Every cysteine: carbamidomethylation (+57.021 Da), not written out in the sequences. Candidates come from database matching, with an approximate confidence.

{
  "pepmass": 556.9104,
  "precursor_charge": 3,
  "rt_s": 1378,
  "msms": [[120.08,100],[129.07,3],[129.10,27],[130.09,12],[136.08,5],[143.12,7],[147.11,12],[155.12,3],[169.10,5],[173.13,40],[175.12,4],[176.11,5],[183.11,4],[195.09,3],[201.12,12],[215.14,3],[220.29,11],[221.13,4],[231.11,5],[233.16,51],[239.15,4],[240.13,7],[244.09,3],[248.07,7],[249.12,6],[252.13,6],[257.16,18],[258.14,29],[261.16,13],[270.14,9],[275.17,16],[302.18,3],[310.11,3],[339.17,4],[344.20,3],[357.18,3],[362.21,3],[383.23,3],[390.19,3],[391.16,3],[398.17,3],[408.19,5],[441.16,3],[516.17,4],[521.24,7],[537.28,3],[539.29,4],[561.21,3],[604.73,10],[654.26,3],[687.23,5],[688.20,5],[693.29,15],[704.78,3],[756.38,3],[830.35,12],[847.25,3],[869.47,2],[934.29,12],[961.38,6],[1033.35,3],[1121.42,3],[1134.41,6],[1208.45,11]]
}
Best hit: LFTVSCMHGDMDQK, 0.99
Formula: C69H109N19O23S3 | Monoisotopic mass: 1667.7106 Da | Bonds covered: 10 of 13 | Protein match: RNA helicase (PF3D7_1468700, Q8IKF0) | Protein positions: 286-299 | Protein's organism: Plasmodium falciparum | Stretches of unproven order: L1-F2, G9-D10, M11-D12
Peak identities: 120.08 imm. F, 129.10 y1-H2O, 130.09 y1-NH3, 147.11 y1, 173.13 internal-TV-CO, 183.11 internal-TV-H2O, 195.09 internal-HG, 201.12 internal-TV, 221.13 internal-FT-CO, 231.11 internal-FT-H2O, 233.16 a2, 244.09 internal-DQ, 248.07 internal-SC, 249.12 internal-FT, 257.16 y2-H2O, 258.14 y2-NH3, 261.16 b2, 275.17 y2, 310.11 internal-HGD, 344.20 b3-H2O, 362.21 b3, 441.16 internal-MHGD, 516.17 internal-SCMH, 521.24 y4, 561.21 y9++, 604.73 y10++, 654.26 y11++, 693.29 y6, 704.78 y12++, 830.35 y7, 961.38 y8, 1121.42 y9, 1208.45 y10

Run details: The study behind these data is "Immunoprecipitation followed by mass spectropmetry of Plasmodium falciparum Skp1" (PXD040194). Material from Plasmodium falciparum 3D7 was analysed. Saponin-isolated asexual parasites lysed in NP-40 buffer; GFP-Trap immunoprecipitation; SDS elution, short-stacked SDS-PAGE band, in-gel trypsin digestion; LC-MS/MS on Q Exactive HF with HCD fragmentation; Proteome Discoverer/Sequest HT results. Proteolysis was carried out with trypsin. Instrument = Q Exactive HF; fragmentation = HCD.